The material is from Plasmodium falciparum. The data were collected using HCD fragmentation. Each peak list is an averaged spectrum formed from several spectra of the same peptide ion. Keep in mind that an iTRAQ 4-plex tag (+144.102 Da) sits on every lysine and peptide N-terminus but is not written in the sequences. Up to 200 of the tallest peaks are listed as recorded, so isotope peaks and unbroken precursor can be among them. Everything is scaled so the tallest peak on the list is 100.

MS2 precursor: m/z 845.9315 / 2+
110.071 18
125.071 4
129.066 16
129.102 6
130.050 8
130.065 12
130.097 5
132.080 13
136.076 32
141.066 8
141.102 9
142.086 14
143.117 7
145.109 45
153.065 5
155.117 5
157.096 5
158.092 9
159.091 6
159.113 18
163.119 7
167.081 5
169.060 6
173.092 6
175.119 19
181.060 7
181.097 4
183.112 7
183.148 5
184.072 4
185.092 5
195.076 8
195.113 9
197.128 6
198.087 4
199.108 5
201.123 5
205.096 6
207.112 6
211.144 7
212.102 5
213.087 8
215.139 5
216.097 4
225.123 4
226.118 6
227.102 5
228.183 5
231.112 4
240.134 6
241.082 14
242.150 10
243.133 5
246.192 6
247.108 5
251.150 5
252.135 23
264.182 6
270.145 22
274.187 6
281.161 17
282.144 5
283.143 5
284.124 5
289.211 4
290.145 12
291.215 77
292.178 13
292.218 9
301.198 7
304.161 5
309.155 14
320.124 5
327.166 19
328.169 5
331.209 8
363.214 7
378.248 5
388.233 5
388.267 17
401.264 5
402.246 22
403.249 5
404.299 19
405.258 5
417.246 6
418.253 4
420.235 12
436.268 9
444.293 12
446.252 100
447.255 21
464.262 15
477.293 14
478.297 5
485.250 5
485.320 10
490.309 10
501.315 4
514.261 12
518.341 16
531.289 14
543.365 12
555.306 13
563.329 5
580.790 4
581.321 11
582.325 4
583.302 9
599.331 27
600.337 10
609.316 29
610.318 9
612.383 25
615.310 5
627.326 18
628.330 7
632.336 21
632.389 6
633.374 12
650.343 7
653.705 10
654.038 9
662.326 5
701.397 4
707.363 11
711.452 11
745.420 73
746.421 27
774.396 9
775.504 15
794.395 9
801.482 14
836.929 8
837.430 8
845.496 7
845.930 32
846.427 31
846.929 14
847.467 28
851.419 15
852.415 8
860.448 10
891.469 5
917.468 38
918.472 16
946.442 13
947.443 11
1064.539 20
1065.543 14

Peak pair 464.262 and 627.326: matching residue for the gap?
The step is 163.064; tyrosine (Y) has residue mass 163.063 and matches it.

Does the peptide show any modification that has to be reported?
Modifications to report: none.

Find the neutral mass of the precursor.
Evaluating 2 × (m/z − 1.00728) gives 1689.848 Da.

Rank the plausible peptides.
- FATYFGDITNIER | firm

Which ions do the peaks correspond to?
175.119 y(1), 304.161 y(2), 417.246 y(3), 531.289 y(4), 632.336 y(5), 745.420 y(6), 860.448 y(7), 917.468 y(8), 1064.539 y(9), 292.178 b(1), 363.214 b(2), 464.262 b(3), 627.326 b(4), 774.396 b(5), 946.442 b(7), 158.092 y(1)-NH3, 514.261 y(4)-NH3, 615.310 y(5)-NH3, 446.252 b(3)-H2O, 609.316 b(4)-H2O, 264.182 a(1), 436.268 a(3), 599.331 a(4), 836.929 precursor-H2O^2+, 845.930 precursor^2+, 320.124 internal FGD, 136.076 Imm-Y, 145.109 tag ion, 447.255 b(3)-H2O iso1, 600.337 a(4) iso1, 610.318 b(4)-H2O iso1, 628.330 b(4) iso1, 746.421 y(6) iso1, 837.430 precursor-H2O^2+ iso1, 846.427 precursor^2+ iso1, 846.929 precursor^2+ iso2, 918.472 y(8) iso1, 947.443 b(7) iso1, 1065.543 y(9) iso1

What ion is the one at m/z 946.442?
The ion observed at m/z 946.442 is b(7). It represents the first 7 residues (FATYFGD), charge 1+.

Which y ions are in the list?
y1, y2, y3, y4, y5, y6, y7, y8 and y9.